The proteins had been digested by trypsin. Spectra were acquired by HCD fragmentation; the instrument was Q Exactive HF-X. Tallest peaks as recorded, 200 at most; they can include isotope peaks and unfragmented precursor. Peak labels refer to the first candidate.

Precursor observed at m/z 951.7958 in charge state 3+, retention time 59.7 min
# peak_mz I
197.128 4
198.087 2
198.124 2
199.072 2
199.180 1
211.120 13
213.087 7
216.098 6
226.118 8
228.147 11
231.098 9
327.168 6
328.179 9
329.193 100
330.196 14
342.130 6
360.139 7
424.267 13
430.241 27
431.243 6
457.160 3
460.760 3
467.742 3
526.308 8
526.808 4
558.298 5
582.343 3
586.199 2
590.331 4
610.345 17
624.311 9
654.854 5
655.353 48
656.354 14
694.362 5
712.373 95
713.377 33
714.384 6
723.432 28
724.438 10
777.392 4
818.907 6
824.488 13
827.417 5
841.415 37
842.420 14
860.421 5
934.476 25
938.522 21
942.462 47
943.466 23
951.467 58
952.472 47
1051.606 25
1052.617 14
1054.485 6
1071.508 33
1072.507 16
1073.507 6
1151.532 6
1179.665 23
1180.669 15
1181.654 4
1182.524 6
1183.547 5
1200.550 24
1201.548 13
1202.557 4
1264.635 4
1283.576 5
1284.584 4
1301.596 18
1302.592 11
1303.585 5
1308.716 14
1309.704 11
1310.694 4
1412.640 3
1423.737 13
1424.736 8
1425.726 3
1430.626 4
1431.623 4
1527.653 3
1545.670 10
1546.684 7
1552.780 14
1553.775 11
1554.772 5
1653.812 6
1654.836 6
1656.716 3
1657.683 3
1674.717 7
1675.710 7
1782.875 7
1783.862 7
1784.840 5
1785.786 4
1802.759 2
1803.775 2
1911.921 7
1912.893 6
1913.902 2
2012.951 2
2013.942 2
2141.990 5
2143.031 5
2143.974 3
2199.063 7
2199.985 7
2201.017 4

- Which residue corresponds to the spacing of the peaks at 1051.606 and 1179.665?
  A residue mass of 128.059, that of glutamine (Q), matches the observed gap of 128.059.

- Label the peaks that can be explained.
  329.193	y3+ +PGR
430.241	y4+ +T
558.298	y5+ +Q
655.353	y6+ +P
328.179	y6++
712.373	y7+ +G
841.415	y8+ +E
942.462	y9+ +T
1071.508	y10+ +E
1200.550	y11+ +E
1301.596	y12+ +T
1430.626	y13+ +E
1545.670	y14+ +D
1674.717	y15+ +E
1802.759	y16+ +Q
228.147	b2+ +AR
424.267	b4+ +PV
610.345	b5+ +W
723.432	b6+ +I
824.488	b7+ +T
938.522	b8+ +N
1051.606	b9+ +L
526.308	b9++
1179.665	b10+ +Q
590.331	b10++
1308.716	b11+ +E
654.854	b11++
1423.737	b12+ +D
1552.780	b13+ +E
1653.812	b14+ +T
827.417	b14++
1782.875	b15+ +E
1911.921	b16+ +E
2012.951	b17+ +T
2141.990	b18+ +E
694.362	y7-H2O+
1054.485	y10-NH3+
1182.524	y11-H2O+
1283.576	y12-H2O+
1412.640	y13-H2O+
1527.653	y14-H2O+
1656.716	y15-H2O+
1657.683	y15-NH3+
211.120	b2-NH3+
460.760	b8-H2O++
818.907	b14-NH3++
197.128	PV internal
198.087	TN-H2O internal
198.124	PQ-CO internal
213.087	ET-H2O internal
216.098	TN internal
226.118	PQ internal
231.098	ET internal
327.168	PQT internal
342.130	ETE-H2O internal
360.139	ETE internal
330.196	y3+ isotope
431.243	y4+ isotope
526.808	b9++ isotope
656.354	y6+ isotope
713.377	y7+ isotope
714.384	y7+ 2nd isotope
724.438	b6+ isotope
842.420	y8+ isotope
943.466	y9+ isotope
1052.617	b9+ isotope
1072.507	y10+ isotope
1073.507	y10+ 2nd isotope
1180.669	b10+ isotope
1201.548	y11+ isotope
1202.557	y11+ 2nd isotope
1284.584	y12-H2O+ isotope
1302.592	y12+ isotope
1303.585	y12+ 2nd isotope
1424.736	b12+ isotope
1431.623	y13+ isotope
1546.684	y14+ isotope
1553.775	b13+ isotope
1554.772	b13+ 2nd isotope
1675.710	y15+ isotope
1803.775	y16+ isotope
2013.942	b17+ isotope

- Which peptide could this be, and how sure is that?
  ARPVWITNLQEDETEETEGPQTPGR
Confidence in the match: 99%

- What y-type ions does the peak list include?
  y3, y4, y5, y6, y7, y8, y9, y10, y11, y12, y13, y14, y15 and y16.

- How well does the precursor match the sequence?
  The m/z calculates to 951.7932, so the error is +2.8 ppm.

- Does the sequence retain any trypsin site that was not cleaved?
  No site was missed.

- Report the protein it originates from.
  WD repeat-containing protein 53 (Wdr53, Q9DB94), residues 169 to 193.